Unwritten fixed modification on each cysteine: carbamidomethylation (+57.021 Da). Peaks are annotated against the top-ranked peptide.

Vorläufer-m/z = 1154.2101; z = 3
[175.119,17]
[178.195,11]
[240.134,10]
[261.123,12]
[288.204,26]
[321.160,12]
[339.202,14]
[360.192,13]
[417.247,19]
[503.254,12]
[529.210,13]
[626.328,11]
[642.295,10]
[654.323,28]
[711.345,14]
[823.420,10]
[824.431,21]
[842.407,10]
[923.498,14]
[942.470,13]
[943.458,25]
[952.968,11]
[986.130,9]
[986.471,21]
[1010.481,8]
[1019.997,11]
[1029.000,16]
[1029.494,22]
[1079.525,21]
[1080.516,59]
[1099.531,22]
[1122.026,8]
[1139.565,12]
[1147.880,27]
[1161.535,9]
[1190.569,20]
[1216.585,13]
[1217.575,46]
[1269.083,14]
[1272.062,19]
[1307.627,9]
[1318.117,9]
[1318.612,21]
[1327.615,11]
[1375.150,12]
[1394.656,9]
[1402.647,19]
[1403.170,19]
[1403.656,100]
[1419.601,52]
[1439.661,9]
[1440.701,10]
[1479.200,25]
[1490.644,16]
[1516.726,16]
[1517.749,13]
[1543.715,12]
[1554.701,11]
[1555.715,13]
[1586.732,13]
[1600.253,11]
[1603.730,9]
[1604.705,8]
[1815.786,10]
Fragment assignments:
| m/z | ion |
|---|---|
| 175.119 | y1 |
| 261.123 | b2 |
| 288.204 | y2 |
| 417.247 | y3 |
| 503.254 | b4 |
| 842.407 | y6 |
| 943.458 | y7 |
| 952.968 | y14++ |
| 1010.481 | y15++ |
| 1029.494 | b17++ |
| 1080.516 | y8 |
| 1217.575 | y9 |
| 1318.117 | y20++ |
| 1318.612 | y20++ M+1 |
| 1375.150 | b22-NH3++ |
| 1394.656 | y22-NH3++ |
| 1403.170 | y22++ |
| 1403.656 | y10 |
| 1516.726 | y11 |
Putative peptide: YPIEH[+15.9949]GIVTNWDDMEKIWHHTFYN[+0.9840]ELR - 0.95
Molecular formula: C159H222N40O46S | Calculated mass: 3459.5983 Da | Explained intensity: 40% | Precursor neutral mass: 3459.608 Da

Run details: Sample from Homo sapiens. Sample details: strain: HEK-293T; material: cells; genotype: Flag empty vector; treatment: anti-Flag immunoprecipitation; time: 48 h after transfection; extract: Flag M2-agarose pull-down, SDS-PAGE. Protein cleavage by trypsin. Data were collected with HCD fragmentation on Orbitrap Fusion Lumos.